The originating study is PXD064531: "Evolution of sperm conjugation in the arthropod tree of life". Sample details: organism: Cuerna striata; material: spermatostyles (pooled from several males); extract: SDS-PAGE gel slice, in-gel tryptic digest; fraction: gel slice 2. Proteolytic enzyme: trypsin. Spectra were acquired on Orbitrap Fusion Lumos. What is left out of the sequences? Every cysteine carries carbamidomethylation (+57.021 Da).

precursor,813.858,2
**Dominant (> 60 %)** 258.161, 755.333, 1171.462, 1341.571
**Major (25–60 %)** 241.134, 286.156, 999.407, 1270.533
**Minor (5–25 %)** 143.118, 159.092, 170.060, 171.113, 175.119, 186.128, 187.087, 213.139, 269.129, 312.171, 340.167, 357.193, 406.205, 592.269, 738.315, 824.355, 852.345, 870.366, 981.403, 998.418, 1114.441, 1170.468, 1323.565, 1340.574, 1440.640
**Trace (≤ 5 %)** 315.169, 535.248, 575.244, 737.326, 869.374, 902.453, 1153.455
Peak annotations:
| m/z | ion |
|---|---|
| 175.119 | y1 |
| 406.205 | y4 |
| 535.248 | y5 |
| 592.269 | y6 |
| 755.333 | y7 |
| 870.366 | y8 |
| 999.407 | y9 |
| 1114.441 | y10 |
| 1171.462 | y11 |
| 1270.533 | y12 |
| 1341.571 | y13 |
| 1440.640 | y14 |
| 286.156 | b2 |
| 357.193 | b3 |
| 575.244 | y6-NH3 |
| 737.326 | y7-H2O |
| 738.315 | y7-NH3 |
| 852.345 | y8-H2O |
| 981.403 | y9-H2O |
| 1153.455 | y11-H2O |
| 1323.565 | y13-H2O |
| 258.161 | a2 |
| 143.118 | internal VA-CO |
| 171.113 | internal VA |
| 159.092 | Imm-W |
Best candidate: WVAVGDEN[+0.9840]YGEGSSR [0.99]
Mods: deamidation on N8
Elemental formula: C69H99N19O27
Matched intensity: 83%
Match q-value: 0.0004
Observed mass: 1625.701 Da